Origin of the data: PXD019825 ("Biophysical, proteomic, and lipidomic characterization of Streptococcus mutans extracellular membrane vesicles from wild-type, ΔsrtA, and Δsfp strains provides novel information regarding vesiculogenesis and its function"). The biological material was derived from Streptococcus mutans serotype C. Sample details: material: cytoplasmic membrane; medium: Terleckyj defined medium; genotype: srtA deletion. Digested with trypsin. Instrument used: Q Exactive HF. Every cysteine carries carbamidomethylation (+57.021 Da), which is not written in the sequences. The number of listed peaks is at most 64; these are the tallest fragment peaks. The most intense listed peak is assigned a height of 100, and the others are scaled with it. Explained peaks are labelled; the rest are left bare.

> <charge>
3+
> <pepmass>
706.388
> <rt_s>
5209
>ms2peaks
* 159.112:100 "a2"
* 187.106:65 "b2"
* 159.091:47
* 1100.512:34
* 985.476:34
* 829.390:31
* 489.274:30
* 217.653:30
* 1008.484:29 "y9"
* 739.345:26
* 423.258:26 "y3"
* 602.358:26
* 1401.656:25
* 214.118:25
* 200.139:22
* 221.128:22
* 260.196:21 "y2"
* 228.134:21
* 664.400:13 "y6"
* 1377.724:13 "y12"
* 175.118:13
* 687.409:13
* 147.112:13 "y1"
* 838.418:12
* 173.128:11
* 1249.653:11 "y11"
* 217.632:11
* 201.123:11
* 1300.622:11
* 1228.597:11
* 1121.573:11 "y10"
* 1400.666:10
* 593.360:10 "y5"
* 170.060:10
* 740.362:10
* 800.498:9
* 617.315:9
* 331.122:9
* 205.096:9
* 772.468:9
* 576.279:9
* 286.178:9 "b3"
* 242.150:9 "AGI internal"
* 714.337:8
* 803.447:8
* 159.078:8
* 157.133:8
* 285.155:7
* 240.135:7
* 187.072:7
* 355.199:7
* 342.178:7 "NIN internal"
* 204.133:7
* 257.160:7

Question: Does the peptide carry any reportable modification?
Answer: No, none to report.

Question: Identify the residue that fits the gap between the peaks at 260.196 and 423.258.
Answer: For a gap of 163.062, the match is tyrosine (Y), with residue mass 163.063.

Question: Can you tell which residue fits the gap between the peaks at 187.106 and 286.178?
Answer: The gap equals 99.072 and corresponds to valine (V), which has a residue mass of 99.068.

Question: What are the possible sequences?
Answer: SVVNINLQKIDNDAGIYLK
Match probability: 99%

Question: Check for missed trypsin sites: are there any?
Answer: Yes, 1: after K9.

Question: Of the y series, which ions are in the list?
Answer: y1, y2, y3, y5, y6, y9, y10, y11 and y12.